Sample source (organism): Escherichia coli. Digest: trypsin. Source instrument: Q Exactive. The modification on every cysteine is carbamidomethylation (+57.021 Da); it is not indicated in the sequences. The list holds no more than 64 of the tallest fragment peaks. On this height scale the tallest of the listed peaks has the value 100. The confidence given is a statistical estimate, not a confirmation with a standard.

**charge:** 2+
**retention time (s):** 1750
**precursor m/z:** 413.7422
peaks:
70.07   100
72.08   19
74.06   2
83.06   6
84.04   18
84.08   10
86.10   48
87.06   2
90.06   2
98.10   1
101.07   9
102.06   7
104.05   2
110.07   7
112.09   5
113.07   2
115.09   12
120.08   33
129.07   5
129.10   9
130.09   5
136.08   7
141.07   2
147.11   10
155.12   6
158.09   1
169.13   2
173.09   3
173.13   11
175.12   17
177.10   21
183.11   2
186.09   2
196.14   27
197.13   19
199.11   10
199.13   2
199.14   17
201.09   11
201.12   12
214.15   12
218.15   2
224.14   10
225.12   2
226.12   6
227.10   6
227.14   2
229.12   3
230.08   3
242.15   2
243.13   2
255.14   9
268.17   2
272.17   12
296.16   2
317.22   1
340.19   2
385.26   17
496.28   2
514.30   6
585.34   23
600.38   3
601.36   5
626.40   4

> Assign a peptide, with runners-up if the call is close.
QLAELPR 0.99

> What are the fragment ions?
immonium P 70.07, immonium L/I 86.10, y5 585.34, immonium E-18 84.04, y3 385.26, y1 175.12, y2 272.17, a2 214.15, internal AE 201.09, b2-18 224.14, y2-17 255.14, a1 101.07, immonium E 102.06, y4 514.30, immonium R-17 112.09, internal AE-28 173.09, b3-17 296.16, internal EL 243.13, internal ELP 340.19, b2-17 225.12, b2 242.15, y4-18 496.28, y1-17 158.09